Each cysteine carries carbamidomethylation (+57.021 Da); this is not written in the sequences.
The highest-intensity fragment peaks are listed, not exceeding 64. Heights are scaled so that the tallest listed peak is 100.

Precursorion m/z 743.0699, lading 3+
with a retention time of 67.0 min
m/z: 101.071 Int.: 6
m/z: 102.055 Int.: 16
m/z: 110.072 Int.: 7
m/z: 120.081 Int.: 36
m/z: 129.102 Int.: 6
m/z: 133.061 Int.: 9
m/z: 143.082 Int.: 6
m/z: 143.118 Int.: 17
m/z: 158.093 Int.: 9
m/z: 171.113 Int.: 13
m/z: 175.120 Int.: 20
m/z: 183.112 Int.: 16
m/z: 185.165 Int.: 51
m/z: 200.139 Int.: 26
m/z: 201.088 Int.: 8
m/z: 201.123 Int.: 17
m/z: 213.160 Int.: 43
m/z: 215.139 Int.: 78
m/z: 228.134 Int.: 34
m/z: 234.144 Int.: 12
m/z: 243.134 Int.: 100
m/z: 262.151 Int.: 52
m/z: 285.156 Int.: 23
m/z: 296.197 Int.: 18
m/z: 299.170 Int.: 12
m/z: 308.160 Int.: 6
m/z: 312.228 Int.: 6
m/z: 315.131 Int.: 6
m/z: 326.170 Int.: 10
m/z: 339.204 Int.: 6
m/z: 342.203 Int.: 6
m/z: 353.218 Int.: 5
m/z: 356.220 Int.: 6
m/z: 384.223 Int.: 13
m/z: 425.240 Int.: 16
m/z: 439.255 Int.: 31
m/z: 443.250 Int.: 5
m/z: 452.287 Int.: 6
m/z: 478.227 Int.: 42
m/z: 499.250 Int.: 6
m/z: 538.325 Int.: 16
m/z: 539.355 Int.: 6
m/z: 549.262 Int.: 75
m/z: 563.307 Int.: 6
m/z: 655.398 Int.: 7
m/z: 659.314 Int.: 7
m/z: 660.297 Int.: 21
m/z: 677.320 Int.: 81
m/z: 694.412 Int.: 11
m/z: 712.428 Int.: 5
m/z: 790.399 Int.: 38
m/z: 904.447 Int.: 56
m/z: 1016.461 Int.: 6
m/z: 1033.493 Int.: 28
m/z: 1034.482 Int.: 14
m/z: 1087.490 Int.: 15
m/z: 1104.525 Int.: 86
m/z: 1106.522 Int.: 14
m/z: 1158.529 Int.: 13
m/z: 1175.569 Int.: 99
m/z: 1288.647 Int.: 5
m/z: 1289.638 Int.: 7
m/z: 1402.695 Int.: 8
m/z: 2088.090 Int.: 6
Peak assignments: imm Q at 101.071, imm E at 102.055, internal-AA at 143.082, internal-GI-CO at 143.118, y(1)-NH3 at 158.093, internal-GI at 171.113, y(1) at 175.120, internal-TV-H2O at 183.112, internal-IN-CO at 200.139, internal-AE at 201.088, internal-TV at 201.123, a(2) at 215.139, internal-IN at 228.134, b(2) at 243.134, y(2) at 262.151, internal-GIN at 285.156, internal-NIA at 299.170, internal-AEN at 315.131, b(3) at 356.220, internal-VGIN at 384.223, b(4)-H2O at 439.255, internal-ELTV at 443.250, y(4) at 478.227, b(5)-H2O at 538.325, y(5) at 549.262, b(6) at 655.398, y(6)-H2O at 659.314, y(6)-NH3 at 660.297, y(6) at 677.320, b(7)-H2O at 694.412, b(7) at 712.428, y(7) at 790.399, y(8) at 904.447, y(9)-NH3 at 1016.461, y(9) at 1033.493, y(10)-NH3 at 1087.490, y(10) at 1104.525, y(11)-NH3 at 1158.529, y(11) at 1175.569, y(12) at 1288.647, y(13) at 1402.695
Call: LELTVVGINIAAENLQASESR
Confidence: confident
Calculated mass: 2226.1856 Da; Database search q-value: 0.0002; Protein: Flagellin (TPE_2046, S5ZW21)

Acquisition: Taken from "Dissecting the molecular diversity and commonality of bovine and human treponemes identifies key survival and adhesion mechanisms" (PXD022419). Sample details: organism: Treponema pedis; material: cell pellet. Digestion: trypsin. Acquisition was done on Q Exactive.